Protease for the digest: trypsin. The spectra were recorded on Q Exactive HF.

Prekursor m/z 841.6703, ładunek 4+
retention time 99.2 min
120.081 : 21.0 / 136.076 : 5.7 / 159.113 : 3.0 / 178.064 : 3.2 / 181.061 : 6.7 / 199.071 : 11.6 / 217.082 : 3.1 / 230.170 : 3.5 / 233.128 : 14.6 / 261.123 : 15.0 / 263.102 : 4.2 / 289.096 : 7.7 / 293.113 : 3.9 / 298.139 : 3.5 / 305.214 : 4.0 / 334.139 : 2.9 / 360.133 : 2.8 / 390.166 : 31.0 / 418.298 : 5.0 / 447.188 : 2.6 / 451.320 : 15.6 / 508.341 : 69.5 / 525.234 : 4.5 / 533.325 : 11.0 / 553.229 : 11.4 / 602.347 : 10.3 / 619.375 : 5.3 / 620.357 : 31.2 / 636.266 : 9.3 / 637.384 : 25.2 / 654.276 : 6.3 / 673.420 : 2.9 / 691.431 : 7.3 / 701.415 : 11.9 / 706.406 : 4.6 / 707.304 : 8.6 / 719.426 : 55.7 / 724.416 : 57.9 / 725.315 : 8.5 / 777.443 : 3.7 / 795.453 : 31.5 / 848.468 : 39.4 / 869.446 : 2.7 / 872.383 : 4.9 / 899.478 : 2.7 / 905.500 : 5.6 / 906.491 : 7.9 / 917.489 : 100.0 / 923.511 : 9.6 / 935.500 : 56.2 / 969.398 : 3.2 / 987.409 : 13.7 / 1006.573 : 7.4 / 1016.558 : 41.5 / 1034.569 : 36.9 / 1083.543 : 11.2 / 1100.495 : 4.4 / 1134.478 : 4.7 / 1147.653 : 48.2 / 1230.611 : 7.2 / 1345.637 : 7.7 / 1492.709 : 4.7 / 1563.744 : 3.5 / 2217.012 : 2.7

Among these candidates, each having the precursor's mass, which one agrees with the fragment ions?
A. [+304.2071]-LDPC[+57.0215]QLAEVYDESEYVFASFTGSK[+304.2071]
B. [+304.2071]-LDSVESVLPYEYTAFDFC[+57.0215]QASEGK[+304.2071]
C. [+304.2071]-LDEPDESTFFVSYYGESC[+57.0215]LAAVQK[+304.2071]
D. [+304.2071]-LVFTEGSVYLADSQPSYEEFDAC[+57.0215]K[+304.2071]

The answer is B, [+304.2071]-LDSVESVLPYEYTAFDFC[+57.0215]QASEGK[+304.2071].

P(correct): 99%
Interpreted peaks:
| m/z | ion |
|---|---|
| 120.081 | immonium F |
| 136.076 | immonium Y |
| 199.071 | internal ES-H2O |
| 217.082 | internal ES |
| 233.128 | internal PY-CO |
| 261.123 | internal PY |
| 263.102 | internal FD |
| 289.096 | internal C[+57.0215]Q |
| 293.113 | internal YE |
| 305.214 | intact tag |
| 334.139 | internal AFD |
| 360.133 | internal C[+57.0215]QA |
| 390.166 | internal PYE |
| 418.298 | b1 |
| 451.320 | y1 |
| 508.341 | y2 |
| 533.325 | b2 |
| 553.229 | internal PYEY |
| 602.347 | b3-H2O |
| 619.375 | y3-H2O |
| 620.357 | b3 |
| 637.384 | y3 |
| 654.276 | internal PYEYT |
| 691.431 | a4 |
| 701.415 | b4-H2O |
| 706.406 | y4-H2O |
| 719.426 | b4 |
| 724.416 | y4 |
| 725.315 | internal PYEYTA |
| 777.443 | y5-H2O |
| 795.453 | y5 |
| 848.468 | b5 |
| 905.500 | y6-H2O |
| 906.491 | y6-NH3 |
| 917.489 | b6-H2O |
| 923.511 | y6 |
| 935.500 | b6 |
| 1006.573 | a7 |
| 1016.558 | b7-H2O |
| 1034.569 | b7 |
| 1083.543 | y7 |
| 1100.495 | y16-NH3++ |
| 1147.653 | b8 |
| 1230.611 | y8 |
| 1345.637 | y9 |
| 1492.709 | y10 |
| 1563.744 | y11 |
| 2217.012 | y16 |